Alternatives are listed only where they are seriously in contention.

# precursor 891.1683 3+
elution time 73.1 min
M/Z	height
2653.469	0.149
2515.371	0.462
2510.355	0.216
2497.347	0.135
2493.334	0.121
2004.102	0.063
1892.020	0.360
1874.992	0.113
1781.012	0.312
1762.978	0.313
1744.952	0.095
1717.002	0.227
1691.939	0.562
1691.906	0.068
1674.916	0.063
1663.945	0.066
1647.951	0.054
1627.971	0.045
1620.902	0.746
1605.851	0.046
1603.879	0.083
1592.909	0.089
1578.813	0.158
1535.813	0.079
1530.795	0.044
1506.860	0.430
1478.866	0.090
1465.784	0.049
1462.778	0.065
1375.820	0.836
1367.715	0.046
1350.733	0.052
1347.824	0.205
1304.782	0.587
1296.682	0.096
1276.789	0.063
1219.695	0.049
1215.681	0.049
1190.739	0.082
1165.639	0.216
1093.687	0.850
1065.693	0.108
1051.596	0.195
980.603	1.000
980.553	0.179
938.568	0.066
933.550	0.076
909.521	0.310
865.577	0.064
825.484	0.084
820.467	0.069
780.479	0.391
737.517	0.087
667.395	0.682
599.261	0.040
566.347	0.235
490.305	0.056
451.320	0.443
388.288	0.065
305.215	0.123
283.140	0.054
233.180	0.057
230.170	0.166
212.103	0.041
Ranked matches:
1. [+304.2071]-K[+304.2071]QDLPNAMNAAEITDK[+304.2071], probability 99%
Mods: a TMTpro tag on the N-terminus, a TMTpro tag on K1 and a TMTpro tag on K16
Elemental formula: C97[13C]21H198N24[15N]6O36S
Error: -0.1 ppm
Explained intensity: 78%
Backbone bonds with an ion: 15 of 15
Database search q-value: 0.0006
Observed mass: 2670.483 Da
Stretches of unproven order: none
Marked peaks: 451.320 -> y1, 566.347 -> y2, 667.395 -> y3, 780.479 -> y4, 909.521 -> y5, 980.553 -> y6, 1051.596 -> y7, 1165.639 -> y8, 1296.682 -> y9, 1367.715 -> y10, 1578.813 -> y12, 1691.906 -> y13, 737.517 -> b1, 865.577 -> b2, 980.603 -> b3, 1093.687 -> b4, 1190.739 -> b5, 1304.782 -> b6, 1375.820 -> b7, 1506.860 -> b8, 1620.902 -> b9, 1691.939 -> b10, 1762.978 -> b11, 1892.020 -> b12, 1603.879 -> b9-NH3, 1674.916 -> b10-NH3, 1744.952 -> b11-H2O, 1874.992 -> b12-NH3, 1065.693 -> a4, 1276.789 -> a6, 1347.824 -> a7, 1478.866 -> a8, 1592.909 -> a9, 1663.945 -> a10, 212.103 -> int(PN), 283.140 -> int(PNA), 599.261 -> int(PNAMNA), 305.215 -> whole tag

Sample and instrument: The origin of the sample is Rattus norvegicus. The sample: material: hippocampus; time: young adult (8 weeks old at start); tmt mix: ethanol gavage and water gavage rats; fraction: 4. Digestion protease: trypsin. The mass spectrometer was Q Exactive HF.